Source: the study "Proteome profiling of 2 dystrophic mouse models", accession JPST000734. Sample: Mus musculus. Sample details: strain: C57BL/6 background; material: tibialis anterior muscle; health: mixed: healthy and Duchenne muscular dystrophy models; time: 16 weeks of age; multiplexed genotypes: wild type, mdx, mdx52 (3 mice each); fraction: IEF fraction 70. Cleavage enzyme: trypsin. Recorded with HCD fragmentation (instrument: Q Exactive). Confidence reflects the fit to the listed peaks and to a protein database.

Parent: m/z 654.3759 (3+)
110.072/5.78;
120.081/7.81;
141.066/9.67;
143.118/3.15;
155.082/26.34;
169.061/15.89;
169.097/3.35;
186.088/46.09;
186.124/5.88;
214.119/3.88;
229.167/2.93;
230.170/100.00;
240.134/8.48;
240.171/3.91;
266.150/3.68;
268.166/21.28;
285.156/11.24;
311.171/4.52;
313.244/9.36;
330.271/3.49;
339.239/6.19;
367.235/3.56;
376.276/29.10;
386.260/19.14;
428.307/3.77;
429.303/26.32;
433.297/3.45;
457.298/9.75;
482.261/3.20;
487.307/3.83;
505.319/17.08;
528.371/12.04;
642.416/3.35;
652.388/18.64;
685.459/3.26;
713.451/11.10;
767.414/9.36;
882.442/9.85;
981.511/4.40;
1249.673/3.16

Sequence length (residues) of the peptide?
Its length is 14 residues.

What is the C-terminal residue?
Lysine, i.e. K.

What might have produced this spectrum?
ANVAK[TMT6plex]PGLVDDFEK[TMT6plex] (near certain)

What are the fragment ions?
y1 +K[TMT6plex]: 376.28
y2 +E: 505.32
y3 +F: 652.39
y4 +D: 767.41
y5 +D: 882.44
y6 +V: 981.51
b2 +AN: 186.09
b3 +V: 285.16
b5 +AK[TMT6plex]: 713.45
y2-18: 487.31
b2-17: 169.06
a5: 685.46
internal PGL: 268.17
internal PGLV: 367.24
internal PGLVD: 482.26
internal VAK[TMT6plex]: 528.37
internal NVAK[TMT6plex]: 642.42
imm(F): 120.08
whole tag: 230.17

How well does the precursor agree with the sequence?
The m/z calculates to 654.3751, so the error is +1.2 ppm.

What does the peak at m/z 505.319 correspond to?
The annotation at m/z 505.319 is y2, which stands for the last 2 residues (EK), charge 1+.